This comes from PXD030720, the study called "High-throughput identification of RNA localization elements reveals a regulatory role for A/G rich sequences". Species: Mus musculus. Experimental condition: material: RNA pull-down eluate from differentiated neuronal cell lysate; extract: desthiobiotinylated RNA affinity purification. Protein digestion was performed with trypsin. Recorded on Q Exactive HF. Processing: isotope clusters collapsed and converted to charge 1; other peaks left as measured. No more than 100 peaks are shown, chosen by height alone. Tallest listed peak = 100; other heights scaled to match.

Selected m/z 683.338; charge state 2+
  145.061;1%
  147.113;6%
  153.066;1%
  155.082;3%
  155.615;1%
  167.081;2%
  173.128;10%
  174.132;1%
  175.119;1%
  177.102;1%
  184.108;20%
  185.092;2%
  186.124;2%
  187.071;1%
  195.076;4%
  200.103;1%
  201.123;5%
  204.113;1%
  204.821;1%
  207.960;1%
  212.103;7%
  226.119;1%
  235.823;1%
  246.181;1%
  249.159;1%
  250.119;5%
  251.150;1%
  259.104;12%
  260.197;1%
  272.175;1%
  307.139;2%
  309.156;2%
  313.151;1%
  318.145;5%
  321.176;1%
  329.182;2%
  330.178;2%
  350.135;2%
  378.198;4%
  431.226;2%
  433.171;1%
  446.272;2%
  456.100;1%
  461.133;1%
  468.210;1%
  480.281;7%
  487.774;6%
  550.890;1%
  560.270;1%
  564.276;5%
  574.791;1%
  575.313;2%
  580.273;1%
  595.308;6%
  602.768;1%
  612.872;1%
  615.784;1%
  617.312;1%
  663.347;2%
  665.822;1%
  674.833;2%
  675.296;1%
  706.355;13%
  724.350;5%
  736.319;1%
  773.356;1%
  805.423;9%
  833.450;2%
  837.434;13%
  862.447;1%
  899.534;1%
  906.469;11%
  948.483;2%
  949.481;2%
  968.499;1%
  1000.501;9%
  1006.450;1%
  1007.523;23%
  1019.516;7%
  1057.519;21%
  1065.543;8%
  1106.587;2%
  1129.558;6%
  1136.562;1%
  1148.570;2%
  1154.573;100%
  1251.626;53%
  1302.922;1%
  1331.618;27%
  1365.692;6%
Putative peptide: NPPGYLEDSFVK
Confidence in the match: 0.99
Other contenders: none in contention
Modified residues: none | Monoisotopic mass: 1364.6612 Da | Observed mass: 1364.661 Da | Residues the ladder does not order: S9-F10
Peak identities:
ion	m/z
y1	147.113
y2	246.181
y4	480.281
y5	595.308
y6	724.350
y7	837.434
y8	1000.501
y9	1057.519
y10	1154.573
y11	1251.626
b2	212.103
b3	309.156
y10-18	1136.562
y11-18(2+)	617.312
b2-17	195.076
a2	184.108
internal PG	155.082
internal PGY	318.145
internal DSF	350.135
internal PGYL	431.226
internal PGYLE	560.270
internal PGYLED	675.296